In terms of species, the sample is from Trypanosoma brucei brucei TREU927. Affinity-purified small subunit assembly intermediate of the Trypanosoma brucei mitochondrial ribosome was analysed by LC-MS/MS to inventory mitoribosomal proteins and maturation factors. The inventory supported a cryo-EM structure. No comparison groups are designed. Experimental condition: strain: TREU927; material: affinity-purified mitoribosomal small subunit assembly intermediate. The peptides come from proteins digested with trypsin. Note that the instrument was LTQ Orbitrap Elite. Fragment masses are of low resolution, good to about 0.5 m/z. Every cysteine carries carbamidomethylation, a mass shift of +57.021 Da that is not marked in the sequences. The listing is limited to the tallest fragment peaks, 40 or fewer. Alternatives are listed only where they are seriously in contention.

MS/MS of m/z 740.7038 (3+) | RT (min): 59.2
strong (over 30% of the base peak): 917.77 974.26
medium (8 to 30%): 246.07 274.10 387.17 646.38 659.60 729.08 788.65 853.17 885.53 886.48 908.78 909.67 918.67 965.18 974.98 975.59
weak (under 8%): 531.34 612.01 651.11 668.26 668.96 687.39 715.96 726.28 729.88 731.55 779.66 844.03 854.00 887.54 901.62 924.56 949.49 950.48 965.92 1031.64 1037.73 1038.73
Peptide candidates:
#1 CLLEEAMHHTLPQWVLDK [confident, 99%]
Theoretical neutral mass: 2219.0867 Da
Bonds covered: 5 of 17
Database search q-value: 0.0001
Peak identities: 885.53 y7, 853.17 y14^2, 917.77 y15^2 +E, 974.26 y16^2 +L, 274.10 b2 +CL, 387.17 b3 +L, 668.26 b11^2, 1037.73 b17^2, 844.03 y14-18^2, 965.18 y16-18^2, 659.60 b11-18^2, 246.07 a2, 788.65 y13^2 or y6, 886.48 y7 13C